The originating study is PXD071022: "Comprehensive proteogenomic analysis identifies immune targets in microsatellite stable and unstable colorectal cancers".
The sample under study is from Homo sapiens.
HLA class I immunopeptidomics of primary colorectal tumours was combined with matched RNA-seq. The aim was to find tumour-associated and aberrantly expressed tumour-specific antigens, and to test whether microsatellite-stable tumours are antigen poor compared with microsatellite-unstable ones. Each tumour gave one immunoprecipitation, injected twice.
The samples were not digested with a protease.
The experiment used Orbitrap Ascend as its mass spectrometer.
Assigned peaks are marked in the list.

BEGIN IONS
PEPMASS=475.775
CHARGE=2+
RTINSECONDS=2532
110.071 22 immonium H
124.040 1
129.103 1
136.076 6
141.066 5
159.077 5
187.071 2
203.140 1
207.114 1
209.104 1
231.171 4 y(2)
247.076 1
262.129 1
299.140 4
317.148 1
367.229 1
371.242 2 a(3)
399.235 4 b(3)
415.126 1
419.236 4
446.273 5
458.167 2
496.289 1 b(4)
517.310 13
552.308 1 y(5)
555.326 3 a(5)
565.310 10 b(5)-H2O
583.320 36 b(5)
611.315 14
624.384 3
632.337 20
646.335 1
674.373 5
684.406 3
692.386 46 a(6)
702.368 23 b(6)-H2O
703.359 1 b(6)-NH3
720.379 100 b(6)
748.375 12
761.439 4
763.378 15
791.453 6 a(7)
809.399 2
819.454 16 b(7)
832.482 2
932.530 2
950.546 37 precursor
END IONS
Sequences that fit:
#1 REIPSHVL (very high, 99%)
Monoisotopic mass: 949.5345 Da
Explained intensity: 69%
Bond coverage: 5 of 7
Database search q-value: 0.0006
From protein: Elongin-C (ELOC, Q15369)
Species: Homo sapiens
Order not shown by the fragments: R1-I3